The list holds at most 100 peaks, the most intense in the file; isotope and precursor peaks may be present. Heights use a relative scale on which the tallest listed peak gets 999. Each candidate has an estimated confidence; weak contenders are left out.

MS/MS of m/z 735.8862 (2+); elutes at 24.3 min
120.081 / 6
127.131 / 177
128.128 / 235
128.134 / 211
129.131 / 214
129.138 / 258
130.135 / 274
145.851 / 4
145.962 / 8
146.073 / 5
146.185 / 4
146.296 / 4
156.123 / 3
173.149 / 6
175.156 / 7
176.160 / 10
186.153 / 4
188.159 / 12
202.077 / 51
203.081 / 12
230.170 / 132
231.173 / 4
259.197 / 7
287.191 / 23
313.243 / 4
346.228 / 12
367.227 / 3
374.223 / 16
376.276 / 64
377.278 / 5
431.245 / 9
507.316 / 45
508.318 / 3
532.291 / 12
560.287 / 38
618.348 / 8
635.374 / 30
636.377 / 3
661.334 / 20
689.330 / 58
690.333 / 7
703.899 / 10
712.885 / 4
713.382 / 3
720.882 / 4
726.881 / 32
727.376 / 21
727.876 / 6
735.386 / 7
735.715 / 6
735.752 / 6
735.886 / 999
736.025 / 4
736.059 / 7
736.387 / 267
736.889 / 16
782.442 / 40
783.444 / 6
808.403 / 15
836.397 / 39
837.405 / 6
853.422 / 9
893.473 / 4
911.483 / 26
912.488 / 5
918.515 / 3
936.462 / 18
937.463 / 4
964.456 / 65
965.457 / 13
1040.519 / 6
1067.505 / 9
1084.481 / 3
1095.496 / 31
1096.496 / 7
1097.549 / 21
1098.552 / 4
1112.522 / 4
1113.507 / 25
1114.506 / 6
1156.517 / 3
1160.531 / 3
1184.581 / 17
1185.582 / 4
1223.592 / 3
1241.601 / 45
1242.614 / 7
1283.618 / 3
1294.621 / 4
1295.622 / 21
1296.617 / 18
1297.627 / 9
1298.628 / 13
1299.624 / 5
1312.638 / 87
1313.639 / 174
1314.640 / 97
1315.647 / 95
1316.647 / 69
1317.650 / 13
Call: (tmt)-GSGEEFQMK(tmt)
Posterior probability: 99%
Modified residues: a TMT 6/10/11-plex tag on the N-terminus and a TMT 6/10/11-plex tag on K9; Calculated monoisotopic mass: 1469.7590 Da; Error: -0.8 ppm; Share of listed intensity explained: 80%; Bonds covered: 8 of 8; Residues whose order the peaks leave open: none
Fragment assignments:
mz,ion
120.081,imm F
127.131,reporter ion
128.128,reporter ion
128.134,reporter ion
129.131,reporter ion
129.138,reporter ion
130.135,reporter ion
230.170,tag ion
231.173,tag ion 13C
259.197,a1
287.191,b1
346.228,a2
374.223,b2
376.276,y1
377.278,y1 13C
431.245,b3
507.316,y2
508.318,y2 13C
532.291,a4
560.287,b4
618.348,y3-NH3
635.374,y3
636.377,y3 13C
661.334,a5
689.330,b5
690.333,b5 13C
726.881,p-H2O^2
727.376,p-H2O^2 13C
727.876,p-H2O^2 13C2
735.886,p^2
736.387,p^2 13C
736.889,p^2 13C2
782.442,y4
783.444,y4 13C
808.403,a6
836.397,b6
837.405,b6 13C
893.473,y5-H2O
911.483,y5
912.488,y5 13C
936.462,a7
937.463,a7 13C
964.456,b7
965.457,b7 13C
1040.519,y6
1067.505,a8
1095.496,b8
1096.496,b8 13C
1097.549,y7
1098.552,y7 13C
1184.581,y8
1185.582,y8 13C

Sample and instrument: Origin (species): Chryseobacterium sp. P567. Digestion enzyme: trypsin. Acquisition details: instrument Orbitrap Exploris 480, fragmentation HCD.